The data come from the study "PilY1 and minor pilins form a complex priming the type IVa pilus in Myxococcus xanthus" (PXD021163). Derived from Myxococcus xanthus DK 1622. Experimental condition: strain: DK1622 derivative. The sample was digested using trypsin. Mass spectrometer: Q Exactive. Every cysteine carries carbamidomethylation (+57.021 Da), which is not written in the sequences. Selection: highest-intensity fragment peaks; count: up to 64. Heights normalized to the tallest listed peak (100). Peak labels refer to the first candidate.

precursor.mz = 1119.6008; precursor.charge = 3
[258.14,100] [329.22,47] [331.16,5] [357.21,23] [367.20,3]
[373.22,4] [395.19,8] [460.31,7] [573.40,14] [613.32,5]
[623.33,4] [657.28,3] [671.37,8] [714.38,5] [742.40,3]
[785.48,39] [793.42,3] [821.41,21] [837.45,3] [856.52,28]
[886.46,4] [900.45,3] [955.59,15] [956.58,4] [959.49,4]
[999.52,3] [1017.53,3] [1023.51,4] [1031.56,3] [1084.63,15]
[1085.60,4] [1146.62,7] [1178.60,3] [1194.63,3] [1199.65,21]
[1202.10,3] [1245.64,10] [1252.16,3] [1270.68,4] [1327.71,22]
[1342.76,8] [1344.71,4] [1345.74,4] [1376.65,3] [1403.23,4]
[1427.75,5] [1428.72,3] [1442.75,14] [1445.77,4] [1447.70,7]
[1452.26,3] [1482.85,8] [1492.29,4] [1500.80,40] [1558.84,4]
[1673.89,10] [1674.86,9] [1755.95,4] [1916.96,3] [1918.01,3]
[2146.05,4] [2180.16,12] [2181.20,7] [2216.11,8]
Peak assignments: 258.14 b_3, 329.22 a_4, 1500.80 y_29(2+), 785.48 y_7, 856.52 y_8, 357.21 b_4, 1327.71 y_13, 1199.65 y_11, 955.59 y_9, 1084.63 y_10, 1442.75 y_14, 573.40 y_5, 2180.16 y_21, 460.31 y_4, 613.32 internal PVSTLD, 1492.29 y_29-NH3(2+), 1755.95 y_17, 1270.68 y_12, 1452.26 y_28(2+), 1252.16 y_24(2+), 1194.63 y_23(2+)
Peptide call: SLGVPVSTLDAHPVLDVTLDGADEVAPDLSLIK, about even; or SLGVPVSTLDAHPVLDVTIDGADEVAPDLSLIK, about even
Leucine and isoleucine cannot be told apart here.